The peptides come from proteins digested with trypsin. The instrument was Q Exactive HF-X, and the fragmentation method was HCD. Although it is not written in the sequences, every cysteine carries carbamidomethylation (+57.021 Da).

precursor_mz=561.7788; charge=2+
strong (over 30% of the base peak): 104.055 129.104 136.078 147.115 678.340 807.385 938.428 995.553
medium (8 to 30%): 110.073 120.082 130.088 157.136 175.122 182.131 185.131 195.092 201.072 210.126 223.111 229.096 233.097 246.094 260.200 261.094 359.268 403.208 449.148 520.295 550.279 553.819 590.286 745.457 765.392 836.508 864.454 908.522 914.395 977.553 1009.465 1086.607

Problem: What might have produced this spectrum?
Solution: LAMEQFNNR
Assignment confidence: firm, 99%

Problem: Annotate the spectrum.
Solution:
104.055 Imm-M
120.082 Imm-F
157.136 a2
175.122 y1
185.131 b2
403.208 y3
550.279 y4
678.340 y5
807.385 y6
938.428 y7
1009.465 y8
Probable co-eluting peptide: KSYGSLEVLK (2+, m/z 562.33): y1 147.115, y2 260.200, y3 359.268, y7 745.457, b7 765.392, b8 864.454, y8 908.522, y9 995.553